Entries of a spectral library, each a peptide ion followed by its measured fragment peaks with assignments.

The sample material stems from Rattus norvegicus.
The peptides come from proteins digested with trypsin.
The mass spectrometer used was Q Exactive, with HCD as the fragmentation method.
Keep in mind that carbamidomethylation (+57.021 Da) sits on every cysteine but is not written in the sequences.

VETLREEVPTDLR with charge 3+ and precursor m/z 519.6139
147.113 14
158.094 14 y1-NH3
166.086 19
175.087 14
175.119 73 y1
185.165 21
197.129 48
201.124 44 a2
203.118 41
213.160 13
215.139 35
217.137 19
225.123 26
229.118 22 b2
231.113 47
267.116 64
277.116 62
288.203 100 y2
295.111 23
299.062 17
301.168 15 y5^2+
304.162 15
354.183 16
424.154 15
467.224 37
487.219 14
504.277 14 y4
601.329 54 y5
614.292 83
629.323 16
664.863 25 y11^2+
725.320 14
729.385 36 y12^2+
743.334 80
793.372 14
829.448 31 y7
857.436 43 b7
890.403 35
900.385 52
1041.516 20
Confidence in the match: 0.99